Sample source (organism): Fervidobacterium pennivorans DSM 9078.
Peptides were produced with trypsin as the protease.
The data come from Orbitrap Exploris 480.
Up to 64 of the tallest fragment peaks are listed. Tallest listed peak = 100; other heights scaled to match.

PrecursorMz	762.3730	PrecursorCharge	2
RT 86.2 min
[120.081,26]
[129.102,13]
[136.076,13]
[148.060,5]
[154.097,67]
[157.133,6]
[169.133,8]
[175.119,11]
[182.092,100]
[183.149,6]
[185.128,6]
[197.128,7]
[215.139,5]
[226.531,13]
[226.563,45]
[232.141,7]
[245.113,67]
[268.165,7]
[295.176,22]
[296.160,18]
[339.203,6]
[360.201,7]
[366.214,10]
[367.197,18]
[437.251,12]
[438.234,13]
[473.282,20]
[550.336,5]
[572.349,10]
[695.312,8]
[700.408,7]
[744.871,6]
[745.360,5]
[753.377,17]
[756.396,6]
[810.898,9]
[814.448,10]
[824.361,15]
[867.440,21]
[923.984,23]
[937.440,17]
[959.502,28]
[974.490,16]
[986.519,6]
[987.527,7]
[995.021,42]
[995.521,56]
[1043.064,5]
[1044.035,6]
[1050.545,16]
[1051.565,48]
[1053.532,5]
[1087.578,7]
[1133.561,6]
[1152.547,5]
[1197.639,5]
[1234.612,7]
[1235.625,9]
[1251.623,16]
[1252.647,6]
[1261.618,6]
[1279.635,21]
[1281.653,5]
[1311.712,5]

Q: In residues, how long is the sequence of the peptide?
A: The peptide has 12 residues.

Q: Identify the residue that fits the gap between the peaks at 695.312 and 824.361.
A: The match is glutamate (E): gap 129.049, residue mass 129.043.

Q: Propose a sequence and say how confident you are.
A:
  REFFDELLTQPE 0.99

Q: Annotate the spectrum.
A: y2 = 245.113; imm(F) = 120.081; b10 = 1279.635; p-18(2+) = 753.377; b7 = 937.440; b8 = 1050.545; b6 = 824.361; b5 = 695.312; b9-18 = 1133.561; b10-18 = 1261.618; y1 = 148.060

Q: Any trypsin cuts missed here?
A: 1 in total, after R1.

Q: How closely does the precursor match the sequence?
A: Computed m/z 762.3725, giving +0.7 ppm error.